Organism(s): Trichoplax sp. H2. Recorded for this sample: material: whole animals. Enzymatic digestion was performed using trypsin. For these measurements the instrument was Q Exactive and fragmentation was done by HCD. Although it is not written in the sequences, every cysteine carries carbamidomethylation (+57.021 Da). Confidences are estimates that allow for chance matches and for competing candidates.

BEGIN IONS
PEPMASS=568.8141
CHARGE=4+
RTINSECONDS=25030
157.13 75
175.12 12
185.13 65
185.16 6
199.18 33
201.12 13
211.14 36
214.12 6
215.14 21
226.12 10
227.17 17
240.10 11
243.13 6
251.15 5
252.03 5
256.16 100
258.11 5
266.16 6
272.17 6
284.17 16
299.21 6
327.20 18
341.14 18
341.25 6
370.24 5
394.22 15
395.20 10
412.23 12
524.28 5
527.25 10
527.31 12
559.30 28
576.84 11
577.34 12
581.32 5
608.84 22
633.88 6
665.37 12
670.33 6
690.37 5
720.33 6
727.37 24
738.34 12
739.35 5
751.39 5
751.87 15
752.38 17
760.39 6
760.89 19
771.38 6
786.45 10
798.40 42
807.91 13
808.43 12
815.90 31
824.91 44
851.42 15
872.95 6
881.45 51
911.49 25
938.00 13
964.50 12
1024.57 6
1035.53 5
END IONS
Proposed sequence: AALAALLEQETHLIASIDQHK
Posterior probability: 99%
Also possible: none close
Mods: none
Elemental formula: C100H166N28O32
Precursor mass error: +2.2 ppm
Share of listed intensity explained: 65%
Cleavages seen: 14 of 20
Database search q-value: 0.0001
Source protein: IQ motif and ubiquitin-like domain-containing protein (TRIADDRAFT_25964, B3RXX4)
Residues whose order the peaks leave open: A1-L3, Q9-T11, I17-D18, H20-K21
Matched peaks:
157.13 → int. AL-CO
185.13 → int. AL
199.18 → int. LL-CO
201.12 → int. SI
214.12 → y5^3+
227.17 → int. LL
240.10 → int. EQ-H2O
243.13 → y6^3+
251.15 → int. HL
256.16 → b3
258.11 → int. EQ
266.16 → y2-H2O
284.17 → y2
299.21 → a4
327.20 → b4
394.22 → y3-H2O
395.20 → y3-NH3
412.23 → y3
581.32 → y10^2+
727.37 → y6
751.39 → y13-H2O^2+
751.87 → y13-NH3^2+
760.39 → y13^2+
798.40 → y7
808.43 → b16-NH3^2+
815.90 → y14-H2O^2+
824.91 → y14^2+
872.95 → y15-NH3^2+
881.45 → y15^2+
911.49 → y8
938.00 → y16^2+
1024.57 → y9